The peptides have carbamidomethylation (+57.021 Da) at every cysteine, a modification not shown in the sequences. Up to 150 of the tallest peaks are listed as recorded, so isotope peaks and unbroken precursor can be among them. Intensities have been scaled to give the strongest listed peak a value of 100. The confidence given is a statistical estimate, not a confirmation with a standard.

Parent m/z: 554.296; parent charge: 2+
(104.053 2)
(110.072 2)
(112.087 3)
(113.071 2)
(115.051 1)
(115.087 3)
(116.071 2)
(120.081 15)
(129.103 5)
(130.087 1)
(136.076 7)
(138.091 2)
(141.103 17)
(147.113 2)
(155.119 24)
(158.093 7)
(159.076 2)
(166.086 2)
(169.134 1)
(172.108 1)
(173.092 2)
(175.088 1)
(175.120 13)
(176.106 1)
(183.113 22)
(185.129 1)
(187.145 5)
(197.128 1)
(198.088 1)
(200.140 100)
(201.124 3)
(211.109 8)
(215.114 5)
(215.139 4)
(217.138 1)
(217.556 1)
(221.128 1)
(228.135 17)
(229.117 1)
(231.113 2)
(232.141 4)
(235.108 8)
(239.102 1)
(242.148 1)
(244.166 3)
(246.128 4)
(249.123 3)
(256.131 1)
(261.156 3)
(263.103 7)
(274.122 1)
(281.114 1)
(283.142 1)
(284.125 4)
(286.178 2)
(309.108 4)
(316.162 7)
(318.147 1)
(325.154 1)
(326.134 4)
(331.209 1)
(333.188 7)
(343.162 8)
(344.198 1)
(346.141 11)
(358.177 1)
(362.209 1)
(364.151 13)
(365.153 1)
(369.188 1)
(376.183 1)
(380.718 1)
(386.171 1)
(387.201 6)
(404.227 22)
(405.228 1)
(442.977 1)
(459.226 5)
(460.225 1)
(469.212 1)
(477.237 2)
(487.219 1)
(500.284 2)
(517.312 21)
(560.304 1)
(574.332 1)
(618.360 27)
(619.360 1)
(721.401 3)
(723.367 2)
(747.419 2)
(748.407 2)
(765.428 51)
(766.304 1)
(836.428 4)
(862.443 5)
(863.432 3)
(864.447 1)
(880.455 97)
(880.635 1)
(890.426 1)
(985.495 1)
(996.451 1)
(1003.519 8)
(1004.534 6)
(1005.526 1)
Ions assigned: 112.09 immonium R-NH3, 120.08 immonium F, 158.09 y1-NH3, 159.08 internal TG, 173.09 internal AT, 175.12 y1, 185.13 internal IA, 187.15 internal TI-CO, 197.13 internal TI-H2O, 200.14 a2, 201.12 internal ID-CO, 211.11 b2-NH3, 215.11 y2-NH3, 215.14 internal TI, 221.13 internal FT-CO, 228.14 b2, 229.12 internal ID, 231.11 internal FT-H2O, 232.14 y2, 235.11 internal DF-CO, 249.12 internal FT, 263.10 internal DF, 286.18 internal TIA, 316.16 y3-NH3, 325.15 b3-H2O, 326.13 b3-NH3, 333.19 y3, 343.16 b3, 344.20 internal FTI-H2O, 346.14 internal DFT-H2O, 362.21 internal FTI, 364.15 internal DFT, 365.15 internal DFT M+1, 387.20 y4-NH3, 404.23 y4, 405.23 y4 M+1, 477.24 internal IDFT, 500.28 y5-NH3, 517.31 y5, 618.36 y6, 619.36 y6 M+1, 747.42 y7-H2O, 748.41 y7-NH3, 765.43 y7, 862.44 y8-H2O, 863.43 y8-NH3, 880.46 y8
Best hit: NIDFTIATGR
Estimated probability: 99%
Alternative assignments: none
Mods: none | Monoisotopic mass: 1106.5720 Da | Explained intensity: 75% | Bonds covered: 8 of 9 | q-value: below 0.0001 | Protein: Cof-like hydrolase (FUT82_11570, A0A0B7GVP6) | Order not fixed by the main ion series: N1-I2

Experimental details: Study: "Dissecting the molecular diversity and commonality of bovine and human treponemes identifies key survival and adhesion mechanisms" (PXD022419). Sample details: material: cell pellet. The digestion used trypsin. Note that the instrument was Q Exactive.